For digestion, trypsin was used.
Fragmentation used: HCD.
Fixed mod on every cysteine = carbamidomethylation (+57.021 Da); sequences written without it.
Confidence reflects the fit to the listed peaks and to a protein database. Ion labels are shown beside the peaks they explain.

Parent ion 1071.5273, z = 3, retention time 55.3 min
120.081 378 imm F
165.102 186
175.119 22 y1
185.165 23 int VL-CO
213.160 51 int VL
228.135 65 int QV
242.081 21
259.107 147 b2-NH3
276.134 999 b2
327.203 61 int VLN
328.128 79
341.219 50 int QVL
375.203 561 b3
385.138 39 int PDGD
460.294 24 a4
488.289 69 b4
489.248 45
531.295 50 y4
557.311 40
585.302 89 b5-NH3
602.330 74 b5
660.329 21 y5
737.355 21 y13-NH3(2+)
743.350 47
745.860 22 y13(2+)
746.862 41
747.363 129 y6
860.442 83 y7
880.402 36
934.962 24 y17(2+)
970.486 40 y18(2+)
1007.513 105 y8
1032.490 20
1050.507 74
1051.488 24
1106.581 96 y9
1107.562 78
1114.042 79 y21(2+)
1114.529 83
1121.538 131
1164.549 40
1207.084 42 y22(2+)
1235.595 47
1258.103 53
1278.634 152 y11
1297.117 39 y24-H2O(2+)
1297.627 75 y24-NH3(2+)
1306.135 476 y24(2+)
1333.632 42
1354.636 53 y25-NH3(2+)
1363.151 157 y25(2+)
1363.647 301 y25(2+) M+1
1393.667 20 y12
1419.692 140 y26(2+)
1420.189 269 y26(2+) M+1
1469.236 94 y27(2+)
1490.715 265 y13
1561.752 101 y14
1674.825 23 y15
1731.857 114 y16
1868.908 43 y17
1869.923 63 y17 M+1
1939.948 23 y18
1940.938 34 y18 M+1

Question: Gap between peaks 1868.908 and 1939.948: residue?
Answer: Observed 71.040, residue mass 71.037, matched to alanine (A).

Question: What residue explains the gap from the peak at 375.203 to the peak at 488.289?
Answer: The step is 113.086; leucine or isoleucine (L/I) has residue mass 113.084 and matches it.

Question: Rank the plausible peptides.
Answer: FQVLNPTWSAEAHGLAPDGDVFLSEEQVR
Chance of being right: 99%

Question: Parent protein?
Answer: NAD-dependent protein lipoamidase sirtuin-4, mitochondrial (SIRT4, Q9Y6E7), residues 185 to 213.

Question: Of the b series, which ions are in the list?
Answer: b2, b3, b4 and b5.